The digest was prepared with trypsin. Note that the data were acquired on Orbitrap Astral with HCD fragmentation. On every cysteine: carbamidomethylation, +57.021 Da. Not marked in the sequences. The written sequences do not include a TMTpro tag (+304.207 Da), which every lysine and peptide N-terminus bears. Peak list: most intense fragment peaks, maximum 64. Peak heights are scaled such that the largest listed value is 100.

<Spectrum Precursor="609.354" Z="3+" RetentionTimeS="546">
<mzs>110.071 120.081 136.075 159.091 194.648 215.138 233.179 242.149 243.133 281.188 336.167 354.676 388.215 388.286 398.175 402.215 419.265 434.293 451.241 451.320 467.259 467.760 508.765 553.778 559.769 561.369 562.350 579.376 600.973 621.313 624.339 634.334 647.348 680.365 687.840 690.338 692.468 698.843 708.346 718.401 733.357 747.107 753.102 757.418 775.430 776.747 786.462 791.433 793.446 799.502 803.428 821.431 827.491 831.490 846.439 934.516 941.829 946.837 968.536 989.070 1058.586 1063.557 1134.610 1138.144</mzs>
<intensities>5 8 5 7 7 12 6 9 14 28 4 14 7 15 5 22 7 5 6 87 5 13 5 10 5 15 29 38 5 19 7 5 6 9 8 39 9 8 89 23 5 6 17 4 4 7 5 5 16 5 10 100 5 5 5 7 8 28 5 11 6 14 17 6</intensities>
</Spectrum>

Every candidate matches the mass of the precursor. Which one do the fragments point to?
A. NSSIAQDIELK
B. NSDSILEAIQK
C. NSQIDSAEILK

Answer: B

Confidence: confident, 99%
What each peak is:
451.320  y1 +K
579.376  y2 +Q
692.468  y3 +I
419.265  b1 +N
621.313  b3 +SD
708.346  b4 +S
821.431  b5 +I
934.516  b6 +L
1063.557  b7 +E
1134.610  b8 +A
434.293  y1-NH3
561.369  y2-H2O
562.350  y2-NH3
690.338  b4-H2O
803.428  b5-H2O
215.138  int LE-CO
242.149  int IQ
243.133  int LE